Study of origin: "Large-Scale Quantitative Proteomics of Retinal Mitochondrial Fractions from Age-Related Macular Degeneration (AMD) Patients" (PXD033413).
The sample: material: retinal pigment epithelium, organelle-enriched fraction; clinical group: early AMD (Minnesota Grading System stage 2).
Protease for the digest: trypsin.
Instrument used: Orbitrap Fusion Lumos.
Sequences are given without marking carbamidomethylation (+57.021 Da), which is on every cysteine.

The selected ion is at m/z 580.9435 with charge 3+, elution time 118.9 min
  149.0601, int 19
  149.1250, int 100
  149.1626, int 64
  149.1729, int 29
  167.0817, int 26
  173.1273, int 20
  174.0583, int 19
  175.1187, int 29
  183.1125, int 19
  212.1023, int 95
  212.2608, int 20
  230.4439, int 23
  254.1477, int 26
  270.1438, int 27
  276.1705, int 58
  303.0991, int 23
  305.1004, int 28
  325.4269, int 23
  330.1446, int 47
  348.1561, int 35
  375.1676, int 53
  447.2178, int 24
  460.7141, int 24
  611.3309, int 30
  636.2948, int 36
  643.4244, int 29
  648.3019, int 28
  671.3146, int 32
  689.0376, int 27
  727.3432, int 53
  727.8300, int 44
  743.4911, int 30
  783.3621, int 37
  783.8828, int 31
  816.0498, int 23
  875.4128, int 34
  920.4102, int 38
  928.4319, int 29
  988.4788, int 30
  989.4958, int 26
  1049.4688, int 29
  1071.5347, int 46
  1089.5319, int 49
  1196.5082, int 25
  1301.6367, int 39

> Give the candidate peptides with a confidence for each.
SSLSAVFEHFAMMQR [firm, 99%]

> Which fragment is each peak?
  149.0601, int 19 ?
  149.1250, int 100 ?
  149.1626, int 64 ?
  149.1729, int 29 ?
  167.0817, int 26 ?
  173.1273, int 20 ?
  174.0583, int 19 ?
  175.1187, int 29 y1+
  183.1125, int 19 ?
  212.1023, int 95 ?
  212.2608, int 20 ?
  230.4439, int 23 ?
  254.1477, int 26 ?
  270.1438, int 27 b3-H2O+
  276.1705, int 58 ?
  303.0991, int 23 ?
  305.1004, int 28 ?
  325.4269, int 23 ?
  330.1446, int 47 ?
  348.1561, int 35 ?
  375.1676, int 53 ?
  447.2178, int 24 ?
  460.7141, int 24 y7++
  611.3309, int 30 ?
  636.2948, int 36 y5+
  643.4244, int 29 ?
  648.3019, int 28 y10++
  671.3146, int 32 ?
  689.0376, int 27 ?
  727.3432, int 53 y12++
  727.8300, int 44 ?
  743.4911, int 30 ?
  783.3621, int 37 y6+
  783.8828, int 31 y13++
  816.0498, int 23 ?
  875.4128, int 34 ?
  920.4102, int 38 y7+
  928.4319, int 29 ?
  988.4788, int 30 ?
  989.4958, int 26 ?
  1049.4688, int 29 y8+
  1071.5347, int 46 ?
  1089.5319, int 49 ?
  1196.5082, int 25 ?
  1301.6367, int 39 ?

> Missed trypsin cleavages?
None.

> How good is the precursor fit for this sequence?
With a calculated m/z of 580.9447, the error comes to -2.1 ppm.

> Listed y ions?
y1, y5, y6, y7, y8, y10, y12 and y13.